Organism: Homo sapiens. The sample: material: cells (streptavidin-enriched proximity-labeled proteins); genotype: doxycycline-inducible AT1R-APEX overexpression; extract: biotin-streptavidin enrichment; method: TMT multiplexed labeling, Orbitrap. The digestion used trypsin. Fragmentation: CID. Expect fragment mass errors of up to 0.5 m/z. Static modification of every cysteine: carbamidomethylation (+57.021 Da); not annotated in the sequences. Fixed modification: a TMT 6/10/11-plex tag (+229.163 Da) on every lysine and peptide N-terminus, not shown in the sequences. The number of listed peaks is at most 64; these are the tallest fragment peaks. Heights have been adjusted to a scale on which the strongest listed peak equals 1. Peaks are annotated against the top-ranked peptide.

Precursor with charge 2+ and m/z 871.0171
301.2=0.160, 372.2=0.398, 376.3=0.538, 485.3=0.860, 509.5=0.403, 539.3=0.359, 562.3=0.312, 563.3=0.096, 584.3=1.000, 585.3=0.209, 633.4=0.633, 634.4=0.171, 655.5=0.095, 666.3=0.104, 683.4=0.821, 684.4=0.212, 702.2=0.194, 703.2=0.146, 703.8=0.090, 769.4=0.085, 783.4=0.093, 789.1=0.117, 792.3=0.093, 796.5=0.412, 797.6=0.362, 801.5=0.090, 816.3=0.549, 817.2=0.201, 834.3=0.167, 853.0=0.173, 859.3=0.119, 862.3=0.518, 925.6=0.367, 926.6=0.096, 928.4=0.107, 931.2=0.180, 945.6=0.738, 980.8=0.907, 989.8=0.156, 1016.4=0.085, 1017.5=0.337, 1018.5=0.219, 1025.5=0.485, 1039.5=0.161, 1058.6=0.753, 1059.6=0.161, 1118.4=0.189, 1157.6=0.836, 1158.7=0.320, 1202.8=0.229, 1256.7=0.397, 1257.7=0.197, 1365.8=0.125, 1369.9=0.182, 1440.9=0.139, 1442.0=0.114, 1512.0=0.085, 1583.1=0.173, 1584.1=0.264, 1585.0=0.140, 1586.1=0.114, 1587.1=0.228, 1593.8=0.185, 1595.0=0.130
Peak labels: y1 at 376.3, y2 at 539.3, y4 at 816.3, y5 at 945.6, y6 at 1058.6, y7 at 1157.6, y8 at 1256.7, y9 at 1369.9, y10 at 1440.9, b1 at 301.2, b2 at 372.2, b3 at 485.3, b4 at 584.3, b5 at 683.4, b6 at 796.5, b7 at 925.6, b8 at 1039.5, b9 at 1202.8, b10 at 1365.8, y5-NH3 at 928.4, prec-H2O 2+ at 862.3, b4 13C at 585.3, y4 13C at 817.2, b7 13C at 926.6, y6 13C at 1059.6, y7 13C at 1158.7, y8 13C at 1257.7, y10 13C at 1442.0
Proposed sequence: AALVVLENYYK
Conf.: 0.99
Monoisotopic mass: 1740.0228 Da; Error: -1.8 ppm; Share of listed intensity explained: 59%; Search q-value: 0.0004; From protein: Vang-like protein 1 (VANGL1, Q8TAA9); Protein positions: 275-285; Protein's organism: Homo sapiens; Order taken from the database: none